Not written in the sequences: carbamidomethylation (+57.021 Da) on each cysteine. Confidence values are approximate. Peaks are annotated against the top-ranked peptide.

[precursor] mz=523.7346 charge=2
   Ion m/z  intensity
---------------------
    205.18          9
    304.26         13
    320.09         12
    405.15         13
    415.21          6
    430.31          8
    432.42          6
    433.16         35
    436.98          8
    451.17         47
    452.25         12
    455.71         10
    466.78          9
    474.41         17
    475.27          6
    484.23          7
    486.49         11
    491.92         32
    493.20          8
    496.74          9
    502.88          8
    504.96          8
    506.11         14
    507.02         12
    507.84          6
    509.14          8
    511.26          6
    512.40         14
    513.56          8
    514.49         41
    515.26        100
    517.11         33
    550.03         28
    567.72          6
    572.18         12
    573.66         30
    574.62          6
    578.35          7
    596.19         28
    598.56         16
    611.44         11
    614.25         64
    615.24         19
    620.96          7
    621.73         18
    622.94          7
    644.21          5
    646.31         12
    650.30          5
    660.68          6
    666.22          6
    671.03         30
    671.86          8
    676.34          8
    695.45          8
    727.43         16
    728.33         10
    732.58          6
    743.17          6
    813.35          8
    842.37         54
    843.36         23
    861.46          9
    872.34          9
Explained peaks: 304.26 -> y2 +ER, 451.17 -> y3 +F, 614.25 -> y4 +Y, 727.43 -> y5 +L, 842.37 -> y6 +D, 320.09 -> b3 +GM(ox)D, 433.16 -> b4 +L, 596.19 -> b5 +Y, 743.17 -> b6 +F, 872.34 -> b7 +E, 415.21 -> b4-H2O, 405.15 -> a4, 514.49 -> precursor-H2O++, 452.25 -> y3 13C, 615.24 -> y4 13C, 728.33 -> y5 13C, 843.36 -> y6 13C
Best hit: GM(ox)DLYFER (99%)
PTMs: oxidation on M2; Precursor error: +0.7 ppm; Matched intensity: 40%; Measured neutral mass: 1045.455 Da

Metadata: Species sampled: Ceratopteris richardii. The sample: run type: fraction series; material: frond extract; extract: native extract, size exclusion chromatography. Proteolysis was carried out with trypsin. The mass spectrometer was Orbitrap Fusion. Fragment masses are of low resolution, good to about 0.5 m/z.